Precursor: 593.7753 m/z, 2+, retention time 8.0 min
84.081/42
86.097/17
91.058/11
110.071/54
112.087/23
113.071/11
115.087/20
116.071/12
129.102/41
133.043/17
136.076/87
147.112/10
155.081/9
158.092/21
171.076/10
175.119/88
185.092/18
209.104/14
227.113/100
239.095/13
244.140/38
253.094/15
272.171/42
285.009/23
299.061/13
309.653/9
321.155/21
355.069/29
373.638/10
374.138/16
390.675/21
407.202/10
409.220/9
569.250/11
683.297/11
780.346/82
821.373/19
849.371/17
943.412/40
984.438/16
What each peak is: [(175.12, "y1"), (409.22, "y3"), (569.25, "y4"), (683.30, "y5"), (780.35, "y6"), (390.68, "y6^2"), (943.41, "y7"), (244.14, "b2"), (407.20, "b3"), (309.65, "b5^2"), (849.37, "b7"), (158.09, "y1-NH3"), (321.16, "y2-NH3"), (227.11, "b2-NH3"), (821.37, "a7"), (112.09, "imm. R-NH3"), (133.04, "imm. C(cam)"), (136.08, "imm. Y")]
Proposed sequence: SRYPNC[+57.0215]AYR (0.99)
Chemical formula: C50H75N17O15S; Theoretical neutral mass: 1185.5349 Da; Intensity explained: 58%; Species: Homo sapiens; Cleavage: one end was not made by the enzyme; Stretches of unproven order: S1-R2

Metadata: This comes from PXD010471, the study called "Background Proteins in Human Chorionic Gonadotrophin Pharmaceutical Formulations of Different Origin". Source organism: Homo sapiens. Formulations dissolved in 50 mM TEAB, reduced with DTT, alkylated with iodoacetamide, trypsin-digested overnight; LC-MS/MS on a Q Exactive. Proteolysis: trypsin. Recorded with HCD fragmentation (instrument: Q Exactive).